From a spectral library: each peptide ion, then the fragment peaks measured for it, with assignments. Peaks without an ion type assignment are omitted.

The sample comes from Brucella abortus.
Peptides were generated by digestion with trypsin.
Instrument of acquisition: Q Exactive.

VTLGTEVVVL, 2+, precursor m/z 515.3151
<peaks>
  132.102: 88 <y(1)>
  171.149: 10 <internal-VV-CO>
  173.129: 27 <a(2)>
  199.146: 9 <internal-VV>
  201.124: 29 <b(2)>
  231.171: 87 <y(2)>
  288.119: 12 <internal-GTE>
  330.169: 10 <internal-TEV>
  387.189: 11 <internal-GTEV>
  401.202: 10 <internal-LGTE>
  583.309: 86 <b(6)-H2O>
  601.319: 61 <b(6)>
  672.392: 10 <a(7)>
  682.378: 100 <b(7)-H2O>
  700.389: 54 <b(7)>
  781.447: 29 <b(8)-H2O>
</peaks>
Chance of being right: 99%

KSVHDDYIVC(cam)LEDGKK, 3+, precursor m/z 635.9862
<peaks>
  129.103: 47 <y(1)-H2O>
  133.044: 11 <immonium C(cam)>
  147.114: 20 <y(1)>
  186.125: 15 <internal-GK>
  260.109: 6 <internal-VC(cam)>
  332.230: 24 <y(3)>
  341.665: 11 <b(6)^2>
  423.195: 18 <b(7)^2>
  425.214: 6 <y(7)^2>
  447.259: 18 <y(4)>
  452.261: 5 <b(4)>
  465.740: 34 <y(8)-H2O^2>
  474.749: 6 <y(8)^2>
  479.740: 17 <b(8)^2>
  558.300: 5 <y(5)-H2O>
  576.302: 30 <y(5)>
  682.319: 14 <b(6)>
  689.387: 48 <y(6)>
  796.388: 6 <y(13)^2>
  828.367: 14 <b(7)-NH3>
  845.381: 70 <b(7)>
  849.416: 100 <y(7)>
  930.472: 14 <y(8)-H2O>
  931.456: 6 <y(8)-NH3>
  940.460: 6 <b(8)-H2O>
  948.482: 76 <y(8)>
  958.468: 57 <b(8)>
  1057.533: 17 <b(9)>
  1061.567: 5 <y(9)>
</peaks>
Chance of being right: 99%

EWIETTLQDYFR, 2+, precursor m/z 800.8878
<peaks>
  120.082: 11 <immonium F>
  159.091: 4 <immonium W>
  175.119: 16 <y(1)>
  215.138: 5 <internal-TL>
  243.135: 15 <internal-IE>
  288.135: 47 <a(2)>
  298.120: 52 <b(2)-H2O>
  316.130: 50 <b(2)>
  322.187: 6 <y(2)>
  411.203: 17 <b(3)-H2O>
  429.215: 5 <b(3)>
  485.251: 34 <y(3)>
  600.274: 19 <y(4)>
  711.319: 5 <y(5)-NH3>
  728.337: 32 <y(5)>
  841.419: 34 <y(6)>
  942.471: 56 <y(7)>
  1043.518: 99 <y(8)>
  1154.550: 24 <y(9)-H2O>
  1172.559: 100 <y(9)>
  1285.640: 60 <y(10)>
</peaks>
Chance of being right: 99%

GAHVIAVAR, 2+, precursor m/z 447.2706
<peaks>
  158.093: 5 <y(1)-NH3>
  175.119: 24 <y(1)>
  229.130: 8 <y(2)-NH3>
  237.135: 14 <internal-HV>
  238.132: 3 <a(3)>
  246.157: 3 <y(2)>
  248.116: 27 <b(3)-H2O>
  266.125: 63 <b(3)>
  284.198: 8 <internal-VIA>
  328.200: 3 <y(3)-NH3>
  337.199: 8 <a(4)>
  365.194: 14 <b(4)>
  383.240: 22 <y(7)^2>
  399.236: 2 <y(4)-NH3>
  416.262: 29 <y(4)>
  418.759: 3 <y(8)^2>
  478.281: 3 <b(5)>
  512.322: 3 <y(5)-NH3>
  529.347: 100 <y(5)>
  549.315: 4 <b(6)>
  628.415: 71 <y(6)>
  765.473: 4 <y(7)>
</peaks>
Chance of being right: 99%